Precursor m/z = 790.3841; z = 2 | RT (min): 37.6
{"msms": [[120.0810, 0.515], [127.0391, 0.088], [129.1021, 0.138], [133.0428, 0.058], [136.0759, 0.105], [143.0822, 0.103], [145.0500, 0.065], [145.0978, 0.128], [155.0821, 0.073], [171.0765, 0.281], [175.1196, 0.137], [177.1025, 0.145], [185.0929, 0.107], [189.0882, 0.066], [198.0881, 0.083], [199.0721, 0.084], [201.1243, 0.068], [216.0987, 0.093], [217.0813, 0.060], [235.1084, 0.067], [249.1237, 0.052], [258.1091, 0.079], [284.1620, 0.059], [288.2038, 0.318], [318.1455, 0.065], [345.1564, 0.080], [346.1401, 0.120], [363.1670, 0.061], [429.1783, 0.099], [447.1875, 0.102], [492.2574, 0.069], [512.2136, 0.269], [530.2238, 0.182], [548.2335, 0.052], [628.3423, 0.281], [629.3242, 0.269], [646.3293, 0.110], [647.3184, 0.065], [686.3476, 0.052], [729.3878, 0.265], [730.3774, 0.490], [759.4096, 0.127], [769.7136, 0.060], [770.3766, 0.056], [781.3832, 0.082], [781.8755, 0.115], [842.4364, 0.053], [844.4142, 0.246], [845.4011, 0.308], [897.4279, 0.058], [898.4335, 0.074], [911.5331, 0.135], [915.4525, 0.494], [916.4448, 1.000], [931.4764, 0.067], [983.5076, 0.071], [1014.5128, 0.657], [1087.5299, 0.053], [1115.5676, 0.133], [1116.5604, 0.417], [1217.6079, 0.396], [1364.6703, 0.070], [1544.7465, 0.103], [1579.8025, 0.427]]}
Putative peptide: QSFTTVADTPEN(+0.98)LR (65%); something unlisted (35%)
Neutral mass: 1578.754 Da
Labelled peaks:
120.0810	imm F
175.1196	y1
189.0882	int(DT-CO)
198.0881	b2-H2O
199.0721	b2-NH3
201.1243	int(TV)
216.0987	b2
217.0813	int(DT)
235.1084	int(SF)
249.1237	int(FT)
288.2038	y2
345.1564	b3-H2O
346.1401	b3-NH3
363.1670	b3
447.1875	b4-NH3
548.2335	b5-NH3
629.3242	y5
646.3293	b6-H2O
730.3774	y6
781.3832	precursor-H2O(2+)
781.8755	precursor-NH3(2+)
845.4011	y7
898.4335	y8-H2O
916.4448	y8
1116.5604	y10
1217.6079	y11
1364.6703	y12

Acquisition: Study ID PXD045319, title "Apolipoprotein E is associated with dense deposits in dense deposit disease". The sample comes from Homo sapiens. Recorded for this sample: material: laser-microdissected glomeruli (FFPE kidney biopsy). Digest: trypsin.